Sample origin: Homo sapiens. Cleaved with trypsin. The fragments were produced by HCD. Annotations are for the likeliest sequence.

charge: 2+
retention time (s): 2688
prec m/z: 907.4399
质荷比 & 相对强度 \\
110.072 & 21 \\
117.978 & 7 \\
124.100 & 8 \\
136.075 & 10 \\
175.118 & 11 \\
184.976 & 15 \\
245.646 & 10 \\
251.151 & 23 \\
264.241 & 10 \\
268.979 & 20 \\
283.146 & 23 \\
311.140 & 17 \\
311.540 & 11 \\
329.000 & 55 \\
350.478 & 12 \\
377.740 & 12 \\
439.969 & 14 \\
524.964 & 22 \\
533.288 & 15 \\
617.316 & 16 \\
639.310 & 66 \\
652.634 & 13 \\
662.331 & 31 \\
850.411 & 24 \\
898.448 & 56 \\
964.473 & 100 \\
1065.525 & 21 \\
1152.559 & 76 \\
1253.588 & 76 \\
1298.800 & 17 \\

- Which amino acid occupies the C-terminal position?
  R, that is, arginine.

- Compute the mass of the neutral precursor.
  The expression (m/z − 1.00728) × 2 evaluates to 1812.865 Da.

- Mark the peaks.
  110.072 [imm. H]; 136.075 [imm. Y]; 175.118 [y1]; 251.151 [int(LH)]; 283.146 [a2]; 311.140 [b2]; 639.310 [y5]; 662.331 [b5]; 850.411 [b7]; 898.448 [precursor-H2O^2+]; 964.473 [y8]; 1065.525 [y9]; 1152.559 [y10]; 1253.588 [y11]

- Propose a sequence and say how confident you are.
  YFLHTSTPLDYEATR
Chance of being right: 99%

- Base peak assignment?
  m/z 964.473 is due to y8, that is, the last 8 residues (PLDYEATR), charge 1+.